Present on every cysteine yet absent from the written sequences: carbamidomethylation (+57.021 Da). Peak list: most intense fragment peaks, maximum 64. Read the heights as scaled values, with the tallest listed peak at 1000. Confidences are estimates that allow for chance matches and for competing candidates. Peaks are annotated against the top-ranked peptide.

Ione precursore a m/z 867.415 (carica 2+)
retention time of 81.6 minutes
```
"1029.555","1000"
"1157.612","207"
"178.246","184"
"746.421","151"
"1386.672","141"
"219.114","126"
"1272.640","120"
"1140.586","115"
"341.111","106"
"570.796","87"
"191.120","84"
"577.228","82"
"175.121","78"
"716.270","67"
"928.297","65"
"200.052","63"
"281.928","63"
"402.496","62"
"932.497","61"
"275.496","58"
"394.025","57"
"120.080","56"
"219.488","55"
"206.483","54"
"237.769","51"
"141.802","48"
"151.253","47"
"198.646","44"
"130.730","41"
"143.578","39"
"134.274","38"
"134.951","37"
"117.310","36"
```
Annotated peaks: 120.080 -> immonium F, 175.121 -> y1, 191.120 -> a2, 219.114 -> b2, 570.796 -> y9-NH3(2+), 577.228 -> b5, 746.421 -> y6, 932.497 -> y7, 1029.555 -> y8, 1140.586 -> y9-NH3, 1157.612 -> y9, 1272.640 -> y10, 1386.672 -> y11
Best hit: FAENDQPWSENIKR, secure, 99%
Molecular formula: C76H112N22O25
Theoretical neutral mass: 1732.8169 Da
Explained intensity: 66%
Source protein: Vitellogenin-6 (vit-6, P18948)
Measured neutral mass: 1732.815 Da

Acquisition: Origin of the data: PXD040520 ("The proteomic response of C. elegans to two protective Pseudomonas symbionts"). The sample was prepared from Caenorhabditis elegans. Conditions of this sample: material: whole body; genotype: wild type; treatment: Pseudomonas lurida MYb11; time: 12 h post L4 (young adult); medium: peptone-free medium plates. Digestion was done with trypsin. The mass spectrometer used was Orbitrap Fusion Lumos, with HCD as the fragmentation method.